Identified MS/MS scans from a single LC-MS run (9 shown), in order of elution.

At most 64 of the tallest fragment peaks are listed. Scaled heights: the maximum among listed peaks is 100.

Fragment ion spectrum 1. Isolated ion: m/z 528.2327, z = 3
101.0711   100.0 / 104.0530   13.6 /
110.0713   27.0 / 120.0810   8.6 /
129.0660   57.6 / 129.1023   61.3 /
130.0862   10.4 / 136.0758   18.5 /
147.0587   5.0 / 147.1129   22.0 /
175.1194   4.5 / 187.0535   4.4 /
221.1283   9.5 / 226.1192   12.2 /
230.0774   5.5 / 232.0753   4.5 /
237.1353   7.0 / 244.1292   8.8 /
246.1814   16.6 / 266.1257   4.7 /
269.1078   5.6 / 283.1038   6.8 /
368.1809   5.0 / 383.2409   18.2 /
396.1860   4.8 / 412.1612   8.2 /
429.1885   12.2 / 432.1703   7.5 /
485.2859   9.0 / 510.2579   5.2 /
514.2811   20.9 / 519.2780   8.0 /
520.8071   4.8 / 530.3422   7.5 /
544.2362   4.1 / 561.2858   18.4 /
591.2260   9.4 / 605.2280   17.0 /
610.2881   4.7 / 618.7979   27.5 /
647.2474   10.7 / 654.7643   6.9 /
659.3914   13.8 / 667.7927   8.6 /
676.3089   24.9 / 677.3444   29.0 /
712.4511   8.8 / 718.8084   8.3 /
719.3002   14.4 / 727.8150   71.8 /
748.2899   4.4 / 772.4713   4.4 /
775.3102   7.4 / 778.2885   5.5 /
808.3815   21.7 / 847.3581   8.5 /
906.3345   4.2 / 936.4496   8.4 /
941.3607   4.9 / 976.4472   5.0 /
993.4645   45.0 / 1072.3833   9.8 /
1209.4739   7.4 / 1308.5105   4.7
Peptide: GACDDKGQMYMHVK
Est. probability: 0.90
Identified fragments:
  101.0711 a2
  727.8150 y12(2+)
  129.1023 y1-H2O
  129.0660 b2
  993.4645 y8
  677.3444 y5
  618.7979 y10(2+)
  110.0713 H immonium
  676.3089 y11(2+)
  147.1129 y1
  808.3815 y6
  514.2811 y4
  136.0758 Y immonium
  561.2858 y9(2+)
  383.2409 y3
  246.1814 y2
  719.3002 y12-NH3(2+)
  104.0530 M immonium
  647.2474 b7
  130.0862 y1-NH3
  244.1292 int. DK
  667.7927 y11-NH3(2+)
  936.4496 y7
  718.8084 y12-H2O(2+)
  432.1703 int. YMH
  775.3102 b8
  237.1353 int. HV
  269.1078 int. MH
  976.4472 y8-NH3
  396.1860 y6-NH3(2+)
  610.2881 y10-NH3(2+)
  232.0753 b3

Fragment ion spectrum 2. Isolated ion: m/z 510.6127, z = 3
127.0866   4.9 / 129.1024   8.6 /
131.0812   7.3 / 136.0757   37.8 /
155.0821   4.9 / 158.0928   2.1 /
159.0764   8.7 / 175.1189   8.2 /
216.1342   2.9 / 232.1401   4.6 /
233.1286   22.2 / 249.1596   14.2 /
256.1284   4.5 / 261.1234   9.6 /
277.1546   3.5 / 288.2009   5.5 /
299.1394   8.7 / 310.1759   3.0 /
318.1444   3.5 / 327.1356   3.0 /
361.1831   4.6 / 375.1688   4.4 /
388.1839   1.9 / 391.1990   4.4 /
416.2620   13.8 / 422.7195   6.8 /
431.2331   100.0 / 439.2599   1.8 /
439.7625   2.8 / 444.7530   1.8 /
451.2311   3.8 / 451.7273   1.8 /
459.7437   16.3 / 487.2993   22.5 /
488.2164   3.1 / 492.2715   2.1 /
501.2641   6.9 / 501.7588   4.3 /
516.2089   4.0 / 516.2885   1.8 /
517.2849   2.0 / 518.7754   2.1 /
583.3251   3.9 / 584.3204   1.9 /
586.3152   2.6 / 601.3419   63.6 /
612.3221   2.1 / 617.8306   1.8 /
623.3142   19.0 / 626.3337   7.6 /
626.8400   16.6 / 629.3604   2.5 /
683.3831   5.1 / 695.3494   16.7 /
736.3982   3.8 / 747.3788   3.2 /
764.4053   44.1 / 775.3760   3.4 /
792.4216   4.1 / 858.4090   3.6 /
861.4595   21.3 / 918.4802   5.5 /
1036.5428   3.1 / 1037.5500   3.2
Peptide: YLSKGDKIYVEGR picked at isotope +2
Est. probability: 0.85
Also possible: other (0.15)
Identified fragments:
  136.0757 Y immonium
  623.3142 y5
  626.8400 y11(2+) 13C
  249.1596 a2
  175.1189 y1
  626.3337 y11(2+)
  361.1831 y3
  232.1401 y2
  792.4216 b7
  736.3982 y6
  277.1546 b2
  1037.5500 y9 13C
  1036.5428 y9
  158.0928 y1-NH3
  518.7754 y9(2+)
  584.3204 b10(2+)
  617.8306 y11-NH3(2+)

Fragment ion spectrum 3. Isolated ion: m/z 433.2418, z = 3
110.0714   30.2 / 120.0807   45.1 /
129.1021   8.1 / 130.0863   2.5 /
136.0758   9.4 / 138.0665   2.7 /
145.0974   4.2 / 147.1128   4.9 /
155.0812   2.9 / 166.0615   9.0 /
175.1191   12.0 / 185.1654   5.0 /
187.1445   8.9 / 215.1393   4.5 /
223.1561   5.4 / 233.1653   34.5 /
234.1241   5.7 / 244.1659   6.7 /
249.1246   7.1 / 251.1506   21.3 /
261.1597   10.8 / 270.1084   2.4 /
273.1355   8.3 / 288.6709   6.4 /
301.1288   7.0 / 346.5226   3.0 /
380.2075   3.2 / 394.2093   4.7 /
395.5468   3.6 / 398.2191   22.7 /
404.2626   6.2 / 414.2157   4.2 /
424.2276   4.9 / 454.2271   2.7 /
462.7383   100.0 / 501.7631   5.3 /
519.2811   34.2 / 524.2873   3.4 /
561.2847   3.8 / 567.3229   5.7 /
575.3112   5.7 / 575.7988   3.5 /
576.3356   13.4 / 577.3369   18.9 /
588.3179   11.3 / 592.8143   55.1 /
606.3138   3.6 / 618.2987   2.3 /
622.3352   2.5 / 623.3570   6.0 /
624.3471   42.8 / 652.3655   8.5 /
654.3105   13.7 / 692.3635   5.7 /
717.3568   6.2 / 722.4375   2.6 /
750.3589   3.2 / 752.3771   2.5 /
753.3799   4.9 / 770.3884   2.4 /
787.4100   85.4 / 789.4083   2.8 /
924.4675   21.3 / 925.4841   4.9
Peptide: LFIREGWINK plus a sodium ion in place of a proton (+21.982 Da), site not determined
Est. probability: 0.90
Identified fragments:
  462.7383 b7(2+)
  592.8143 y9(2+)
  120.0807 F immonium
  233.1653 a2
  519.2811 b8(2+)
  924.4675 b7
  261.1597 b2
  129.1021 y1-H2O
  147.1128 y1
  414.2157 int. WIN
  395.5468 y9(3+)
  750.3589 y6-H2O
  346.5226 y8(3+)
  454.2271 b7-NH3(2+)
  130.0863 y1-NH3

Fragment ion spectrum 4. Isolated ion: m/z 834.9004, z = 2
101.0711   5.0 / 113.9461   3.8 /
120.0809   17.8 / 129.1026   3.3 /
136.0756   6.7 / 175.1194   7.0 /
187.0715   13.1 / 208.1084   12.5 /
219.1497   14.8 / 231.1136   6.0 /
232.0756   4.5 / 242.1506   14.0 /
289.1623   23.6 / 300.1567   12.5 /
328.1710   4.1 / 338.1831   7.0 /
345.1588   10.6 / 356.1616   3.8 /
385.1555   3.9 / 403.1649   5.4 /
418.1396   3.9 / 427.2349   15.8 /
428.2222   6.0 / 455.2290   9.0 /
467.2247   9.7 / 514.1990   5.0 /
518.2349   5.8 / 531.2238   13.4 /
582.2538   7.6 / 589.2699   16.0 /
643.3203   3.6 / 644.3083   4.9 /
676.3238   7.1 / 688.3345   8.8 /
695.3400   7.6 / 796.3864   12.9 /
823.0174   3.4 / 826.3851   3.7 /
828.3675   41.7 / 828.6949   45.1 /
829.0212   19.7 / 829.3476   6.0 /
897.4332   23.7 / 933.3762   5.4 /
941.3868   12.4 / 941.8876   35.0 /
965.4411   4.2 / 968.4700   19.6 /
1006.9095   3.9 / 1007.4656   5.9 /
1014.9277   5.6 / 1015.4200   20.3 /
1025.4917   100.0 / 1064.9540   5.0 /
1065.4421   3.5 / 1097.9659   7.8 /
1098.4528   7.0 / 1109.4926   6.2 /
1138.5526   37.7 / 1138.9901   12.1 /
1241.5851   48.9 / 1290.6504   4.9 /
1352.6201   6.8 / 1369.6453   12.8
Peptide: GEIQCIGATTLDEYR
Est. probability: 0.90
Identified fragments:
  1025.4917 y9
  1241.5851 y11
  897.4332 y7
  968.4700 y8
  242.1506 int. IQ
  531.2238 b5
  187.0715 b2
  796.3864 y6
  1369.6453 y12
  300.1567 b3
  345.1588 int. IQC
  467.2247 y3
  582.2538 y4
  695.3400 y5
  676.3238 y12-H2O(2+)
  338.1831 y2
  175.1194 y1
  1352.6201 y12-NH3
  136.0756 Y immonium
  101.0711 Q immonium
  514.1990 b5-NH3
  644.3083 b6
  232.0756 int. QC
  826.3851 parent-NH3(2+)

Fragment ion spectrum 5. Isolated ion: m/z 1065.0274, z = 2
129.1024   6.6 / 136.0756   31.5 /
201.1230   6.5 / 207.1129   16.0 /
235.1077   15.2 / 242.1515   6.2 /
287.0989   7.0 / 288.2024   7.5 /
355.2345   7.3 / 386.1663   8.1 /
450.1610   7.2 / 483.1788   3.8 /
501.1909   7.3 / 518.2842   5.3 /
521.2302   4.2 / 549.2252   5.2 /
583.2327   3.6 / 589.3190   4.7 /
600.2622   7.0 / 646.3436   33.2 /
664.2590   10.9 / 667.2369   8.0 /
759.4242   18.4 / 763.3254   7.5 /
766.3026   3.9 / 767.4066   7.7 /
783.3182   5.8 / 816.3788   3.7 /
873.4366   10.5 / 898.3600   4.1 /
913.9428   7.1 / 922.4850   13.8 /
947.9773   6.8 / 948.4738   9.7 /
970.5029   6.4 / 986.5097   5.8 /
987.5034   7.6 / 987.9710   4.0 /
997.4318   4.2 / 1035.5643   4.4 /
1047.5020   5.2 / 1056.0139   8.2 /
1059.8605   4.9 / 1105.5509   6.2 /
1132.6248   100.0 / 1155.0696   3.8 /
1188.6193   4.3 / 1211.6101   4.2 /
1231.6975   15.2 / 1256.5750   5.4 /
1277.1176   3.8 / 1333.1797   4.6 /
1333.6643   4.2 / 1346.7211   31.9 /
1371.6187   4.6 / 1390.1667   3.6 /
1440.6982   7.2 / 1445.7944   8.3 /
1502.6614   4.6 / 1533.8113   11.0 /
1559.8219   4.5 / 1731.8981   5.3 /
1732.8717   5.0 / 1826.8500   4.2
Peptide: AYYN(deam)GNVDVPLYIGAEEIK
Est. probability: 0.95
Identified fragments:
  1132.6248 y10
  646.3436 y6
  1346.7211 y12
  136.0756 Y immonium
  759.4242 y7
  207.1129 a2
  1231.6975 y11
  235.1077 b2
  922.4850 y8
  948.4738 y17(2+) 13C
  1445.7944 y13
  1056.0139 parent-H2O(2+)
  386.1663 int. N(deam)GNV
  667.2369 b6-NH3
  450.1610 int. YN(deam)GN
  287.0989 int. N(deam)GN
  947.9773 y17(2+)
  129.1024 y1-H2O
  242.1515 int. IGA
  783.3182 b7
  1731.8981 y16
  518.2842 y4
  589.3190 y5
  1559.8219 y14
  1035.5643 y9
  997.4318 b9
  898.3600 b8
  766.3026 b7-NH3

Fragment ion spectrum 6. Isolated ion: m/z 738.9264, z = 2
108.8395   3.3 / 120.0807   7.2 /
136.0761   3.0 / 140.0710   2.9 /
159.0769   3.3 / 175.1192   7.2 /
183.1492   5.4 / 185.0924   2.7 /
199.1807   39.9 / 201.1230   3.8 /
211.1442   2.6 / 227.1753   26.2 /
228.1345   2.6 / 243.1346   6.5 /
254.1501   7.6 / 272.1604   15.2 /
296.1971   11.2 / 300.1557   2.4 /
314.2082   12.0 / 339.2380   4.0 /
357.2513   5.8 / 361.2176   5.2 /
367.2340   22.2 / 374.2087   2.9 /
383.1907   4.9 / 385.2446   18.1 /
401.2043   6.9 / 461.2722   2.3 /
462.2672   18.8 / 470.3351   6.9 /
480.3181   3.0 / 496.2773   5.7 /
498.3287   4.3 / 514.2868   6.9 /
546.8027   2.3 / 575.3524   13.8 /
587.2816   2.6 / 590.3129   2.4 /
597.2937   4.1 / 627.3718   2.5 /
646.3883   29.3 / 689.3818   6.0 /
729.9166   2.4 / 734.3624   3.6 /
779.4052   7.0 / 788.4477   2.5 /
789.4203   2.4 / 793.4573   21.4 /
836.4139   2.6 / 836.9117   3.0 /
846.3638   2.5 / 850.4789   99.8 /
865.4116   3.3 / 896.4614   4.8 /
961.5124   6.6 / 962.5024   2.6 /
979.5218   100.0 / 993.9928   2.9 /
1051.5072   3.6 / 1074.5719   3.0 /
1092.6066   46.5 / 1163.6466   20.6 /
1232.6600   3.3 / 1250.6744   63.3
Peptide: LLSALEGFAITSVR
Est. probability: 0.99
Identified fragments:
  979.5218 y9
  850.4789 y8
  1250.6744 y12
  1092.6066 y10
  199.1807 a2
  646.3883 y6
  227.1753 b2
  367.2340 b4-H2O
  793.4573 y7
  1163.6466 y11
  462.2672 y4
  385.2446 b4
  272.1604 int. LSA
  575.3524 y5
  314.2082 b3
  296.1971 b3-H2O
  254.1501 int. LSA-H2O
  175.1192 y1
  120.0807 F immonium
  401.2043 int. SALE
  470.3351 a5
  961.5124 y9-H2O
  243.1346 int. LE
  357.2513 a4
  361.2176 y3
  498.3287 b5
  201.1230 int. LS
  1232.6600 y12-H2O
  159.0769 int. SA
  480.3181 b5-H2O
  962.5024 y9-NH3
  627.3718 b6
  729.9166 parent-H2O(2+)
  300.1557 int. LEG
  546.8027 y10(2+)

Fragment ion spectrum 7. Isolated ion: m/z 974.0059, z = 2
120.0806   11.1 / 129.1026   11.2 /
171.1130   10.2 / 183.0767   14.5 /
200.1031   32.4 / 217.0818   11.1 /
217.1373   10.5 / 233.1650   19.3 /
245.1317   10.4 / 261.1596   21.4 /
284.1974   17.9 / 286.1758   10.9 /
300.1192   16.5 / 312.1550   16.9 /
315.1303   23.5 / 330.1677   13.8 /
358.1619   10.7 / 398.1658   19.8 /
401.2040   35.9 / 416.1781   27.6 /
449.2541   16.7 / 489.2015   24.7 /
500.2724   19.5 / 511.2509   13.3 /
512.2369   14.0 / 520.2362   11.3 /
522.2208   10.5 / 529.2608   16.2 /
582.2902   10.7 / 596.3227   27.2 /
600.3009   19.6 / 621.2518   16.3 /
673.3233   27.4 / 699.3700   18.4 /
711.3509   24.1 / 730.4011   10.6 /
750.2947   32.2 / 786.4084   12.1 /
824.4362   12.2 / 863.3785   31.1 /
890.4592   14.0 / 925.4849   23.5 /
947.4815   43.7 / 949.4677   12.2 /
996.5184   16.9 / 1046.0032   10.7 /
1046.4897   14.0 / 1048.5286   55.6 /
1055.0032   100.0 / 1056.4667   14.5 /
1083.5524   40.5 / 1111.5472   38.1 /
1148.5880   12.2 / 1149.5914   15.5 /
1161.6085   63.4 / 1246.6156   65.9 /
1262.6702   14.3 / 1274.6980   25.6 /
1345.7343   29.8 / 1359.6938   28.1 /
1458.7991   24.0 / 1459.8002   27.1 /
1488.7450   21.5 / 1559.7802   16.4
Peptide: MLEDIAILTGGTVISEER
Est. probability: 0.90
Identified fragments:
  1161.6085 y11
  1048.5286 y10
  947.4815 y9
  1345.7343 y13
  416.1781 y3-NH3
  673.3233 b6
  1274.6980 y12
  489.2015 b4
  312.1550 int. ISE-H2O
  890.4592 y8
  330.1677 int. ISE
  786.4084 b7
  520.2362 y4
  358.1619 int. LED
  217.1373 a2
  245.1317 b2

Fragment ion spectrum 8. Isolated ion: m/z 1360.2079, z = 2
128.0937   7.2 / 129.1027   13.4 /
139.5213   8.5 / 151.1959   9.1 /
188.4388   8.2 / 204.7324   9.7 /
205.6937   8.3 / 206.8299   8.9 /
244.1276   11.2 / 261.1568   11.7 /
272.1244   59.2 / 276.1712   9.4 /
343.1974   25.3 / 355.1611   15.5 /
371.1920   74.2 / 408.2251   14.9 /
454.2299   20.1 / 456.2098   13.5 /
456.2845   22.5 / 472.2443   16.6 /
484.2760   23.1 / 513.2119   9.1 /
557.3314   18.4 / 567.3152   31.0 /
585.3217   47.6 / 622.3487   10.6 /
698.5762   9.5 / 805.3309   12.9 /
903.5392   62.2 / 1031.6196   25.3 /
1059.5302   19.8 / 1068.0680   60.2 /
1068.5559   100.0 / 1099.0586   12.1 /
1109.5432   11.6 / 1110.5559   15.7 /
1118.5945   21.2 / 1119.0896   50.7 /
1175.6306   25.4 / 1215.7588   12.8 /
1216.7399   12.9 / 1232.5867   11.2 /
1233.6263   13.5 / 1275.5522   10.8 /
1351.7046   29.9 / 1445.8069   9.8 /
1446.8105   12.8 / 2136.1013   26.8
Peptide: N(deam)GVVITPQETSFDDAIKPIATLFKN
Est. probability: 0.90
Identified fragments:
  371.1920 b4
  903.5392 y8
  1068.0680 y19(2+)
  272.1244 b3
  1119.0896 y20(2+) 13C
  585.3217 b6
  567.3152 b6-H2O
  1351.7046 parent-NH3(2+)
  1031.6196 y9
  343.1974 a4
  484.2760 b5
  456.2845 a5
  1118.5945 y20(2+)
  1059.5302 y19-NH3(2+)
  557.3314 a6
  1110.5559 b11-H2O 13C
  355.1611 int. PQE
  408.2251 y3
  456.2098 int. TPQE
  1215.7588 y11
  1446.8105 y13 13C
  261.1568 y2
  1109.5432 b11-H2O
  244.1276 a3
  622.3487 y5
  1445.8069 y13
  276.1712 int. FK

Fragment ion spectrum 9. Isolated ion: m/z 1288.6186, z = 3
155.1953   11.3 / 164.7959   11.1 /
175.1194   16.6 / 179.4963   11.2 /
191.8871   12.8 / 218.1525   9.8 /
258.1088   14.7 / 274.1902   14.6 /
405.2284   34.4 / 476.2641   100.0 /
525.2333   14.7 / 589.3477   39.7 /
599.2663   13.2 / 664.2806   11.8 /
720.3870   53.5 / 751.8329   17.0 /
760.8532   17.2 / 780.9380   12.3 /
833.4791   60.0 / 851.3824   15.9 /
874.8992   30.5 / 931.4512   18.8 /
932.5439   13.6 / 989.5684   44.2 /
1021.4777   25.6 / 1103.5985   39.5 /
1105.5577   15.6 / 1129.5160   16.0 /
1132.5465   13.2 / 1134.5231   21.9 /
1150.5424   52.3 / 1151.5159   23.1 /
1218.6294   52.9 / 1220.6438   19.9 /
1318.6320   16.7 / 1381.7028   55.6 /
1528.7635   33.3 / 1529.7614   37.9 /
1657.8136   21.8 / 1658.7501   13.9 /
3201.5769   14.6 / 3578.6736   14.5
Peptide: AATGETNFEKTPASDVEISEQEFYDNGVLMIAMVR picked at isotope +1
Est. probability: 0.98
Identified fragments:
  476.2641 y4
  833.4791 y7
  1381.7028 y12
  720.3870 y6
  1218.6294 y11
  1150.5424 b11
  989.5684 y9
  589.3477 y5
  1103.5985 y10
  1529.7614 y13 13C
  405.2284 y3
  1528.7635 y13
  874.8992 b17(2+)
  1657.8136 y14
  931.4512 b18(2+)
  760.8532 b15(2+)
  751.8329 b15-H2O(2+)
  1318.6320 b13
  175.1194 y1
  258.1088 int. EQ
  274.1902 y2
  932.5439 y8
  599.2663 int. PASDVE
  1132.5465 b11-H2O

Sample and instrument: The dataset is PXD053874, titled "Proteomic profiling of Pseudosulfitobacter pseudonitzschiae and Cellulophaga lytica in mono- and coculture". Species listed for the study: Cellulophaga lytica and Pseudosulfitobacter pseudonitzschiae. Sample conditions: material: cells from agar colonies; medium: RMAR agar (1.2% agar). The proteins were cleaved with trypsin. The fragmentation method was HCD, and the measurements were made on Orbitrap Exploris 480.